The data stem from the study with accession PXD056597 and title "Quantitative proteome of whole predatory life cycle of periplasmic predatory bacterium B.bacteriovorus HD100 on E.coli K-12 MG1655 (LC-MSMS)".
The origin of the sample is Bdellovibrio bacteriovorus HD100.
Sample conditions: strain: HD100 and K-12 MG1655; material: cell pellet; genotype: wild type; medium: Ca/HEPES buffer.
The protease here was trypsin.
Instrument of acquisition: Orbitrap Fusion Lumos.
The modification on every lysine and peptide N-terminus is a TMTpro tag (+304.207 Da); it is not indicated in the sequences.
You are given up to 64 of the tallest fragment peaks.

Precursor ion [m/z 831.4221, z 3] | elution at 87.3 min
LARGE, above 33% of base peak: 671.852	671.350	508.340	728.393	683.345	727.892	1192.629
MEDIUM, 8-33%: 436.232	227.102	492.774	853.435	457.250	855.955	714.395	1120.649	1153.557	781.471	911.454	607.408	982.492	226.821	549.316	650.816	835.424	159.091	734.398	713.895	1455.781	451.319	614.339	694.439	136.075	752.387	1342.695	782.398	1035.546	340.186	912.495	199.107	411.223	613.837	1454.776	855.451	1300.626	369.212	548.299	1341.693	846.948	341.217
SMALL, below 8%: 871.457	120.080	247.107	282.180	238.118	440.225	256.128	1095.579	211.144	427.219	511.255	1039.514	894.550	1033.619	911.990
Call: NEFGTWNFPLAEVPEPGGAR
Conf.: 99%
Formula: C108[13C]7H167N27[15N]2O33
Calculated monoisotopic mass: 2491.2457 Da
Intensity explained: 25%
Cleavages seen: 11 of 19
Protein match: Putative secreted protein (Bd0993, Q6MP71)
Residues whose order the peaks leave open: N1-E2, F3-G4, E12-V13, P14-E15, P16-R20
Matched peaks: 120.08 is immonium F | 159.09 is immonium W | 282.18 is PLA internal | 411.22 is PLAE internal | 440.23 is y5-NH3 | 457.25 is y5 | 548.30 is b2 | 683.35 is y7 | 752.39 is b4 | 835.42 is b5-H2O | 853.44 is b5 | 911.45 is y9 | 982.49 is y10 | 1039.51 is b6 | 1095.58 is y11 | 1153.56 is b7 | 1192.63 is y12 | 1300.63 is b8
Probably mixed in: GEATAHLIEDIPTGIYTIPEISSVGK (4+), giving 451.32 is y1 | 508.34 is y2 | 607.41 is y3 | 694.44 is y4 | 734.40 is b5 | 781.47 is y5 | 871.46 is b6 | 894.55 is y6 | 1120.65 is y8 | 1341.69 is b10 | 1454.78 is b11